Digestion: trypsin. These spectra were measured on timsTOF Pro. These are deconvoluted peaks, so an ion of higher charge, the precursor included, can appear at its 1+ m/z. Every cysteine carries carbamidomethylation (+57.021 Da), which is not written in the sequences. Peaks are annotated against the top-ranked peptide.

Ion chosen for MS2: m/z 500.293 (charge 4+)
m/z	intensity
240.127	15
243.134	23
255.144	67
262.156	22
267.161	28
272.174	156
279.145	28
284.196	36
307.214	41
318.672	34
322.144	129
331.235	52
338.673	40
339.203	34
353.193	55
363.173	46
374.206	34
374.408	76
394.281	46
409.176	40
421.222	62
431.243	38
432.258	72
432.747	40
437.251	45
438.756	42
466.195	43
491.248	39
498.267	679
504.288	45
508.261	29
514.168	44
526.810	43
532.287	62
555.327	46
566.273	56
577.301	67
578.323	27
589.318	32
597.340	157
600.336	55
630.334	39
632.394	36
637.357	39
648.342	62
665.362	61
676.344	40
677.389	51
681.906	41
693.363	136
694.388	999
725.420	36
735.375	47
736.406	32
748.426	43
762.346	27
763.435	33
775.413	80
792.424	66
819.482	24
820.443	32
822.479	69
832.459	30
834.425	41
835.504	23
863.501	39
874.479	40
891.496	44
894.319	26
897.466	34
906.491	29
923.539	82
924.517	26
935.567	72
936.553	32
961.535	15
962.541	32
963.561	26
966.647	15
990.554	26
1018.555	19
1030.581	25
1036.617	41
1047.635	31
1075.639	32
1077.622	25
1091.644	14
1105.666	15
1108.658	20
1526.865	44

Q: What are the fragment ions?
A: 272.174: y2+ | 498.267: y4+ | 597.340: y5+ | 694.388: y6+ | 822.479: y7+ | 923.539: y8+ | 1036.617: y9+ | 681.906: y13++ | 725.420: y14++ | 318.672: b6++ | 693.363: b7+ | 792.424: b8+ | 891.496: b9+ | 962.541: b10+ | 1075.639: b11+ | 255.144: y2-NH3+ | 906.491: y8-NH3+ | 532.287: b5-NH3+ | 676.344: b7-NH3+ | 338.673: b7-NH3++ | 775.413: b8-NH3+ | 874.479: b9-NH3+ | 437.251: b9-H2O++ | 1047.635: a11+ | 284.196: internal VAL | 421.222: internal VSPH

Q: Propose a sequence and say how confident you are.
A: KVSPHSGVVALTKPVPEPR
Certainty: secure, 99%